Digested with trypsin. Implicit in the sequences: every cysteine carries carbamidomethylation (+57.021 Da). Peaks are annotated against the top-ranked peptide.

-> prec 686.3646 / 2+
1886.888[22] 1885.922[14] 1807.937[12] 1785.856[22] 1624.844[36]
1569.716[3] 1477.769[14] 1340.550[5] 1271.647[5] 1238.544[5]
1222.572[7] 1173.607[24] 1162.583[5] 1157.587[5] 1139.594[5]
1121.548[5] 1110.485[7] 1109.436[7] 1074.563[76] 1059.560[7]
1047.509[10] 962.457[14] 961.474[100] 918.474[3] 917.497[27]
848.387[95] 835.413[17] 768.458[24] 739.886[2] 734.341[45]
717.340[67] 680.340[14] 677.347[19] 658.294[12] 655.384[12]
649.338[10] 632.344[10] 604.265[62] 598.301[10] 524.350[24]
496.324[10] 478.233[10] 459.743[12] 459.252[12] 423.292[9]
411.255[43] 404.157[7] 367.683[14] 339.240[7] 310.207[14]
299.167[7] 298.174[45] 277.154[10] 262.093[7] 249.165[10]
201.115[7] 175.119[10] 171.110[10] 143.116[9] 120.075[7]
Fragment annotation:
y1 175.119
y5 604.265
y6 717.340
y7 848.387
y8 961.474
y9 1074.563
y10 1173.607
b3 298.174
b4 411.255
b5 524.350
b6 655.384
b7 768.458
a2 171.110
precursor-H2O 2+ 677.347
LGQ internal 299.167
PVL internal 310.207
PVLL internal 423.292
First choice: TPVLLMLGQEDR
Match confidence: high
Mods: none
Monoisotopic mass: 1370.7228 Da
Mass error: -5.9 ppm
Share of listed intensity explained: 57%
Backbone bonds with an ion: 7 of 11
Observed mass: 1370.715 Da
Residues the ladder does not order: T1-P2, G8-D11